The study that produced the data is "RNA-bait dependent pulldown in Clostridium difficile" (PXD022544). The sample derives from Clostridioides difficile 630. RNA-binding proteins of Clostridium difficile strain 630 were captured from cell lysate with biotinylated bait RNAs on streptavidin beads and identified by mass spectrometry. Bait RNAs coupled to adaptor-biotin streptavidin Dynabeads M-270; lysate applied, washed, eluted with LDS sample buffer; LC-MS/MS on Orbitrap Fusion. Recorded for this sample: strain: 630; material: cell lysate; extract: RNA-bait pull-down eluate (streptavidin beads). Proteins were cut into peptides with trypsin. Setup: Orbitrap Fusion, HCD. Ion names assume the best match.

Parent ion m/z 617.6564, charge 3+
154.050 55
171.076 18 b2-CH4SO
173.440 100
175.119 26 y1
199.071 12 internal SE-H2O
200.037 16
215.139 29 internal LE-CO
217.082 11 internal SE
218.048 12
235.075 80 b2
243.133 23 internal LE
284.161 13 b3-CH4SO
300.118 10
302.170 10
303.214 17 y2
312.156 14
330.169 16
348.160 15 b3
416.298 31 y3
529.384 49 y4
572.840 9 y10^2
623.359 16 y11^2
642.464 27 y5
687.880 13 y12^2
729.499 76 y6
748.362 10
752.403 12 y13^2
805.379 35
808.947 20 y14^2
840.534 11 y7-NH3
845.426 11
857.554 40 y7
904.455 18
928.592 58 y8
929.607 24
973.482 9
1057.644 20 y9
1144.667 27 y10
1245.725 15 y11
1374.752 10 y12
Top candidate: SM[Oxidation]LEETSEAQSIIIKR
ID confidence: 99%
Modifications: oxidation on M2; Molecular formula: C77H135N21O29S; Calculated monoisotopic mass: 1849.9455 Da; Error: +1.0 ppm; Explained intensity: 67%; Bonds covered: 14 of 15; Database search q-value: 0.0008; Organism: Clostridioides difficile; Neutral mass: 1849.947 Da